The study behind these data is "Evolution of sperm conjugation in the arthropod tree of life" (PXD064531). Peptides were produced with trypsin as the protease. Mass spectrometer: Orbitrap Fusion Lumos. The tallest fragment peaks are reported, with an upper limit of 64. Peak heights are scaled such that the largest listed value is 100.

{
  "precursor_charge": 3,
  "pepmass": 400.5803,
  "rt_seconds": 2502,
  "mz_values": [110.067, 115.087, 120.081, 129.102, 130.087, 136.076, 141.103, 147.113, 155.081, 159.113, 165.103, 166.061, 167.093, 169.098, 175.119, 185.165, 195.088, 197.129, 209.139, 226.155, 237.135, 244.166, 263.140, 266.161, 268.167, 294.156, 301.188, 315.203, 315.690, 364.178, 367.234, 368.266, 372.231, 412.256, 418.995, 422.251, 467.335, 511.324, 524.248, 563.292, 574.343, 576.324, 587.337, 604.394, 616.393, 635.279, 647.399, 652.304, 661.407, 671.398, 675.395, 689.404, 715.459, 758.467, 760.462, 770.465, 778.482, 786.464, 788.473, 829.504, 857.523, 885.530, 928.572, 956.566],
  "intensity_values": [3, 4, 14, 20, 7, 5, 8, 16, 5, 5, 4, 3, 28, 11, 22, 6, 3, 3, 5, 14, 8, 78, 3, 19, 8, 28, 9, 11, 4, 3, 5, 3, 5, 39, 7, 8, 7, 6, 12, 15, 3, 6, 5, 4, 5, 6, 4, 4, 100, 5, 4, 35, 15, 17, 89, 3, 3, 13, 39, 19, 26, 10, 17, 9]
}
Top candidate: H[Carbamidomethyl]VKPGLVPAPK
Assignment confidence: more likely than not, 70%
Other candidates: [Carbamidomethyl]-HVKPGLVPAPK, less likely, 15%
Too few site-determining ions to place the modification firmly.
Observed mass: 1198.719 Da
Peaks accounted for (best match): 129.102 = y1-H2O, 130.087 = y1-NH3, 147.113 = y1, 167.093 = a1, 226.155 = y2-H2O, 244.166 = y2, 266.161 = a2, 268.167 = internal PGL, 294.156 = b2, 315.203 = y3, 367.234 = internal PGLV, 412.256 = y4, 422.251 = b3, 511.324 = y5, 576.324 = b5, 671.398 = b6-H2O, 689.404 = b6, 770.465 = b7-H2O, 778.482 = y8, 788.473 = b7, 885.530 = b8, 928.572 = a9, 956.566 = b9